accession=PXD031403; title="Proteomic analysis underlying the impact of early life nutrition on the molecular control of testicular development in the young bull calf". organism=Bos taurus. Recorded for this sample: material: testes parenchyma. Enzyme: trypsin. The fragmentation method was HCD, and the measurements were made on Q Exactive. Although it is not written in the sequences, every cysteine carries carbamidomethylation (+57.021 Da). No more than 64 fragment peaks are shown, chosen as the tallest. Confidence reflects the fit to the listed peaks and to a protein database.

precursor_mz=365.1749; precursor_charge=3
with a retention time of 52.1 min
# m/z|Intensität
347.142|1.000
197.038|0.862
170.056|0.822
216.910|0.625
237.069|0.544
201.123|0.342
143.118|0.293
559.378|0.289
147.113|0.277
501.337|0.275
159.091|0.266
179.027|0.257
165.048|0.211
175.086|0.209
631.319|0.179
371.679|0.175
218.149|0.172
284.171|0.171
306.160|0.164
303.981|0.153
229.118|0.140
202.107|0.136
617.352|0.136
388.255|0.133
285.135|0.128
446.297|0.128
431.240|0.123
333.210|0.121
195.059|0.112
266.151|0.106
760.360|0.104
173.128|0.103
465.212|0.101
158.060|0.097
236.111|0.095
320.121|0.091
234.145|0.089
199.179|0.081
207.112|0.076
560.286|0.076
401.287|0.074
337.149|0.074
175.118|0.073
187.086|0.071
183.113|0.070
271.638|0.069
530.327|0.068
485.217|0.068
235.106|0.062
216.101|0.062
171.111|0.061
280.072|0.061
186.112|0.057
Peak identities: {"y1": 147.113, "y2": 284.171, "y3": 431.240, "y4": 560.286, "y5": 631.319, "y6": 760.360, "y4-H2O++": 271.638, "y6-H2O++": 371.679, "y7-NH3++": 465.212, "a2": 306.160, "imm(W)": 159.091}
ID: FWEAEFHK, probability 0.99
Calculated mass: 1092.5029 Da | Bond coverage: 6 of 7 | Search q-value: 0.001 | From protein: Cysteine--tRNA ligase, cytoplasmic (CARS1, A0AAF6DLF4) | Organism: Bos taurus